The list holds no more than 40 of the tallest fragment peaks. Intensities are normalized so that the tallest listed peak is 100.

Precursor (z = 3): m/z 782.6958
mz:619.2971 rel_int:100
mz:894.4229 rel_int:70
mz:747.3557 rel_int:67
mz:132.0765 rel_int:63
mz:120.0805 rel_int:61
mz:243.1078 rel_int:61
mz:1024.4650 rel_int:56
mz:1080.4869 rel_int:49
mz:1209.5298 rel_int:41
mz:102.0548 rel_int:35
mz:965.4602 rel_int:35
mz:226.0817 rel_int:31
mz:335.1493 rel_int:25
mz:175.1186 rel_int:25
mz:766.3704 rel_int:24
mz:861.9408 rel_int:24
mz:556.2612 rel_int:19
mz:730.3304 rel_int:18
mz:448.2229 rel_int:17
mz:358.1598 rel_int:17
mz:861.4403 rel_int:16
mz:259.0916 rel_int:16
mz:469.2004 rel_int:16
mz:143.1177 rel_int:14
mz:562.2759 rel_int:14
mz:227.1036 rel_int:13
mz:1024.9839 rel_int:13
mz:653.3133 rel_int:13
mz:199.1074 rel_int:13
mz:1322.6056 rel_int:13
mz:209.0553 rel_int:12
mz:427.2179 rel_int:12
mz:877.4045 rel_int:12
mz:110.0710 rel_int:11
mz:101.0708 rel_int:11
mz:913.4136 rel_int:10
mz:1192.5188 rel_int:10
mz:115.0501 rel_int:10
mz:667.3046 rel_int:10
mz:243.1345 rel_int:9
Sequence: NQPEPTVEEIEDAFQGNLC[Carbamidomethyl]R (secure)
Modified residues: carbamidomethylation on C19
Theoretical neutral mass: 2345.0594 Da
Precursor mass error: +2.6 ppm
Explained intensity: 82%
Bond coverage: 14 of 19
Order not shown by the fragments: N1-Q2, P3-E4, P5-T6, N17-L18
Fragment assignments:
m/z 175.1186: y1 +R
m/z 335.1493: y2 +C[Carbamidomethyl]
m/z 562.2759: y4 +NL
m/z 619.2971: y5 +G
m/z 747.3557: y6 +Q
m/z 894.4229: y7 +F
m/z 965.4602: y8 +A
m/z 1080.4869: y9 +D
m/z 1209.5298: y10 +E
m/z 1322.6056: y11 +I
m/z 243.1078: b2 +NQ
m/z 469.2004: b4 +PE
m/z 667.3046: b6 +PT
m/z 766.3704: b7 +V
m/z 1024.4650: b9 +EE
m/z 730.3304: y6-NH3
m/z 226.0817: b2-NH3
m/z 877.4045: b8-H2O
m/z 199.1074: PT internal
m/z 227.1036: PE internal
m/z 243.1345: EI internal
m/z 259.0916: EE internal
m/z 358.1598: VEE internal
m/z 427.2179: EPTV internal
m/z 556.2612: PTVEE internal
m/z 653.3133: PEPTVE internal
m/z 101.0708: imm. Q
m/z 102.0548: imm. E
m/z 120.0805: imm. F

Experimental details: The enzyme used for digestion was trypsin. Instrument for these spectra: Orbitrap Exploris 480.